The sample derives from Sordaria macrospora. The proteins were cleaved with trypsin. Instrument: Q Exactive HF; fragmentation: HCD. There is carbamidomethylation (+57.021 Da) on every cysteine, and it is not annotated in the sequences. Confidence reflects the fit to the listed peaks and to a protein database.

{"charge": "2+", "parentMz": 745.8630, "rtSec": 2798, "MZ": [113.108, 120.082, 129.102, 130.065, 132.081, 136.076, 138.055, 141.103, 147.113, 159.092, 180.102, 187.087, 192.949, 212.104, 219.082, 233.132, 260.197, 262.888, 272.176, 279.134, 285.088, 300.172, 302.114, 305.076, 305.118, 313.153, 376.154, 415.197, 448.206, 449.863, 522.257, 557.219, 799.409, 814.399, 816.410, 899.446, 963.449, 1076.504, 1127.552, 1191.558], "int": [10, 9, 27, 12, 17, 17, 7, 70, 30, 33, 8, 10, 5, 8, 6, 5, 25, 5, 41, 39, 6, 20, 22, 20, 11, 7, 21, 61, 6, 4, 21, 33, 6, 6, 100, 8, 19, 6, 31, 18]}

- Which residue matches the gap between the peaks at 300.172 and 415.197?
  They sit 115.025 apart, and that matches aspartate (D) (residue mass 115.027).

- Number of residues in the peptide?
  Residues: 12.

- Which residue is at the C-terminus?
  Lysine, symbol K.

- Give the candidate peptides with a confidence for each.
  IWDLM(ox)PNTEDIK
Chance of being right: 99%

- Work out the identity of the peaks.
  y7 816.410, b3 415.197, a2 272.176, internal PNTED 557.219, imm W 159.092, y1 147.113, y1-H2O 129.102, y2 260.197, internal WD 302.114, internal DLM(ox) 376.154, b2 300.172, y8 963.449, y10 1191.558, internal PN 212.104, y8-CH4SO 899.446, internal PNT 313.153

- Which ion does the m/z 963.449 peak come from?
  mz=963.449; ion=y8; description=the last 8 residues (MPNTEDIK), charge 1+